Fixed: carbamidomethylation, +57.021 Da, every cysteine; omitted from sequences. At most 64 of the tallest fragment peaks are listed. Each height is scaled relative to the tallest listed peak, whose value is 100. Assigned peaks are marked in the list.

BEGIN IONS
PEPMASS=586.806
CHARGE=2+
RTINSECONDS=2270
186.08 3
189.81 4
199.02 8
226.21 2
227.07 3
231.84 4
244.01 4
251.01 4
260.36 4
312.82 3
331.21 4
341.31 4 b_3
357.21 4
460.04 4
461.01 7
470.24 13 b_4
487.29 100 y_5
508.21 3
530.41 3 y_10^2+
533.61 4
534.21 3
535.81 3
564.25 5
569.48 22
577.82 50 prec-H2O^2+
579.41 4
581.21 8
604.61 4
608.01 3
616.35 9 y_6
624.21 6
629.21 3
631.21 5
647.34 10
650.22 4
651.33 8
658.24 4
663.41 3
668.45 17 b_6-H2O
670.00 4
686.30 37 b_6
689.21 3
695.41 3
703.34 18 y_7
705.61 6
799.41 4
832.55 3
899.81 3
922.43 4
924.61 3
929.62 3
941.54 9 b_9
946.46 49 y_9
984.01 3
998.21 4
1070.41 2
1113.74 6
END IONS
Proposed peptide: LINESEPGTGR, probability 0.99
Formula: C48H81N15O19
Backbone bonds with an ion: 7 of 10
Protein: 4Fe-4S dicluster domain-containing protein (dnm_036620, A0A975GP77)
Residues whose order the peaks leave open: P7-T9, G10-R11

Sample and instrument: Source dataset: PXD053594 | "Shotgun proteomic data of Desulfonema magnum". The origin of the sample is Desulfonema magnum str. Montpellier. Conditions of this sample: material: cells; medium: butyrate; extract: whole-cell lysate, in-solution tryptic digest (shotgun). Proteins were subjected to digestion with trypsin. Instrument | Bruker Daltonics amaZon series. Fragment masses are of low resolution, good to about 0.5 m/z.